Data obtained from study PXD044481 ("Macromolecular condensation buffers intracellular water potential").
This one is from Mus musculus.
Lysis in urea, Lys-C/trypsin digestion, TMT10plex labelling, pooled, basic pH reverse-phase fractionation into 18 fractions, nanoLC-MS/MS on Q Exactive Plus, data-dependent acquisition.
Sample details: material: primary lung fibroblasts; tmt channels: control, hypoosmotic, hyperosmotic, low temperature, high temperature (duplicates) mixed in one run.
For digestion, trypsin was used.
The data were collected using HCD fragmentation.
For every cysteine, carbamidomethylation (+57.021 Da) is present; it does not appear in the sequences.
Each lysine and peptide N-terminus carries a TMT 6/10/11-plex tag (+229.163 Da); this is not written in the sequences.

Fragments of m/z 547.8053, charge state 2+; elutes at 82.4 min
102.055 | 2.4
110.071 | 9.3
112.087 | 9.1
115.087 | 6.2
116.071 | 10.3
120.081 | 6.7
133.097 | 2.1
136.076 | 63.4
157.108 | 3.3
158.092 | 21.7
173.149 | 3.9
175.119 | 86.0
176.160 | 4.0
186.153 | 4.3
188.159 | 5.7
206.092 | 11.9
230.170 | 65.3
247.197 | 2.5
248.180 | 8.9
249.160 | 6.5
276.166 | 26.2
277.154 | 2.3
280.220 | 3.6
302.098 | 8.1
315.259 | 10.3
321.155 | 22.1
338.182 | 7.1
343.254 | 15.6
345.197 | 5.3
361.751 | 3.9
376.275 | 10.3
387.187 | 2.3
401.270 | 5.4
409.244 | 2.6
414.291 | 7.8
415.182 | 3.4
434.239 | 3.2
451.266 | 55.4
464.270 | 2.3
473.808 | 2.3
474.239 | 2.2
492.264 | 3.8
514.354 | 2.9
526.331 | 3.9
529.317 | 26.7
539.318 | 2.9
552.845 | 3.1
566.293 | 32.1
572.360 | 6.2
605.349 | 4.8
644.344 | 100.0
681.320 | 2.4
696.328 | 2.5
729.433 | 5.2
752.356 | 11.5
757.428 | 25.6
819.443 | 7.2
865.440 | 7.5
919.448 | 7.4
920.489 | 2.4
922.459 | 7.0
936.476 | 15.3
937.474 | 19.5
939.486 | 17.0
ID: LADDLYR (confidence 0.99)
Modifications: only the fixed ones | Chemical formula: C46[13C]4H80N11[15N]O15 | Theoretical neutral mass: 1093.5971 Da | Share of listed intensity explained: 70% | Bond coverage: 6 of 6 | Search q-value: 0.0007 | Protein: Attractin (Atrn, Q9WU60) | Residues: 529-535 | Measured neutral mass: 1093.596 Da | Order not shown by the fragments: none
Identified fragments: [(175.119, "y1 +R"), (338.182, "y2 +Y"), (451.266, "y3 +L"), (566.293, "y4 +D"), (681.320, "y5 +D"), (752.356, "y6 +A"), (343.254, "b1 +L"), (414.291, "b2 +A"), (529.317, "b3 +D"), (644.344, "b4 +D"), (757.428, "b5 +L"), (920.489, "b6 +Y"), (157.108, "y1-H2O"), (158.092, "y1-NH3"), (321.155, "y2-NH3"), (434.239, "y3-NH3"), (315.259, "a1"), (729.433, "a5"), (249.160, "internal LY-CO"), (277.154, "internal LY"), (302.098, "internal ADD"), (415.182, "internal ADDL"), (112.087, "immonium R-NH3"), (136.076, "immonium Y"), (230.170, "whole tag")]